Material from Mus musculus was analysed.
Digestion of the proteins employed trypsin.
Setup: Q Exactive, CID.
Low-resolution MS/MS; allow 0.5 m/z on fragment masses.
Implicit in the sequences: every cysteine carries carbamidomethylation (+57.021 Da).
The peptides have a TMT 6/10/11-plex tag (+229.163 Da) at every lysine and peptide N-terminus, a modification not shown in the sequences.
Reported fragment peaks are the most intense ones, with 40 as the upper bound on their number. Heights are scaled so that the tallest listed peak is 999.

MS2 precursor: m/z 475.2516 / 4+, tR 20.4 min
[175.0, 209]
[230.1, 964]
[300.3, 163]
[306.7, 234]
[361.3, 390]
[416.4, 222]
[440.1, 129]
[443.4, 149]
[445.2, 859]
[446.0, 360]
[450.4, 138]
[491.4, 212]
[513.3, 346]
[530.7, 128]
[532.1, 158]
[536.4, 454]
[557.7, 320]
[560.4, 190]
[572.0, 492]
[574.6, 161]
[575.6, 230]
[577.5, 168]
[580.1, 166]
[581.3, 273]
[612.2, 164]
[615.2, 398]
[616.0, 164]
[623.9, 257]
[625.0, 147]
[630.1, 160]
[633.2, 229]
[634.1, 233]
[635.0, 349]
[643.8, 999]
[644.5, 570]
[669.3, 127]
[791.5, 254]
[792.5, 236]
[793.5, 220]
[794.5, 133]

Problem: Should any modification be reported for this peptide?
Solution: No, none to report.

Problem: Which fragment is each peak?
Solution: b10++ 643.8, b8++ 572.0, b7++ 536.4, b9++ 615.2, y3 361.3, b10-H2O++ 635.0, y5++ 306.7, b14+++ 575.6, b2 416.4, y10++ 491.4, y1 175.0, b4 560.4, y5 612.2, y6 669.3

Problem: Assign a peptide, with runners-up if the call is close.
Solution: GESGKPGASGHNGER (prob. 0.99)

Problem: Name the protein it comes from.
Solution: Collagen alpha-1(III) chain (Col3a1, P08121), residues 977 to 991.

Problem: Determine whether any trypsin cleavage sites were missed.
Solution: No missed cleavages.

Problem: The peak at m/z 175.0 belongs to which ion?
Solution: Ion y1 is the peak at m/z 175.0: the last residue (R), charge 1+.

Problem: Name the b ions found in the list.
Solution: b2, b4, b7, b8, b9, b10 and b14.